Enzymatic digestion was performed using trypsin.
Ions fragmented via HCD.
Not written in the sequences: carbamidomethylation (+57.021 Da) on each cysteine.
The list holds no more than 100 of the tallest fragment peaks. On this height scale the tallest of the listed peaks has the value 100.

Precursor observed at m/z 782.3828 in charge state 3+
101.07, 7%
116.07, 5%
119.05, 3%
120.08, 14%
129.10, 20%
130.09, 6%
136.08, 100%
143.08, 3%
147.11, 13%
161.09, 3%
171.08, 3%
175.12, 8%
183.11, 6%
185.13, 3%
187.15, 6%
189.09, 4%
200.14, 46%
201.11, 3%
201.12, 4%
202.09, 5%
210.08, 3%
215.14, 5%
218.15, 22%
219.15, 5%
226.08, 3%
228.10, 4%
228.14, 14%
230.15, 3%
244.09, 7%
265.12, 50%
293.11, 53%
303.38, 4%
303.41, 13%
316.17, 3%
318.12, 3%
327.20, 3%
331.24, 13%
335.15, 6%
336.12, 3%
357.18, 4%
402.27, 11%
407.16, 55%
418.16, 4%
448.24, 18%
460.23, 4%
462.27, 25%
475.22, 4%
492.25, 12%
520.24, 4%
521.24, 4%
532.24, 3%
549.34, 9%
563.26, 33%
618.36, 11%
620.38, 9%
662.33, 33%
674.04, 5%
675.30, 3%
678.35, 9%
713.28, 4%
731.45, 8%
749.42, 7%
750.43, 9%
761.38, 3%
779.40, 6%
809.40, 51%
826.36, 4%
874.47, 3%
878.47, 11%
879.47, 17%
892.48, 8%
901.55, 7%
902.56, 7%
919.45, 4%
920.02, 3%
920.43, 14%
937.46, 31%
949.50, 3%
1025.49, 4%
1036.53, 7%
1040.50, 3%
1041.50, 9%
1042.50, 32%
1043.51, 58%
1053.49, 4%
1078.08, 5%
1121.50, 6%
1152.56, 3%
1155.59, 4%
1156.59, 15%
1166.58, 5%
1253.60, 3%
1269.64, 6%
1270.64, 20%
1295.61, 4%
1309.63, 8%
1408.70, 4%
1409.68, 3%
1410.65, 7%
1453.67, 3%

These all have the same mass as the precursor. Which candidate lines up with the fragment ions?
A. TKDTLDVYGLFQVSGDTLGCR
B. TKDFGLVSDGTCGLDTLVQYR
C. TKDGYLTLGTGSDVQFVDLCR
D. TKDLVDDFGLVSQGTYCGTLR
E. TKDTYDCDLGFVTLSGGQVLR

Answer: C

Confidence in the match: 90%
Assigned peaks: immonium Q (101.07), immonium F (120.08), immonium Y (136.08), y1 (175.12), b2 (230.15), y2-NH3 (318.12), y2 (335.15), int DGY (336.12), y3 (448.24), y7-H2O(2+) (460.23), y4 (563.26), y5 (662.33), b6 (678.35), b7-H2O (761.38), b7 (779.40), y6 (809.40), b8-H2O (874.47), b8 (892.48), y7-H2O (919.45), y7-NH3 (920.43), y7 (937.46), b9 (949.50), y8 (1036.53), y11 (1295.61), b13 (1309.63), b14 (1408.70), y13 (1453.67)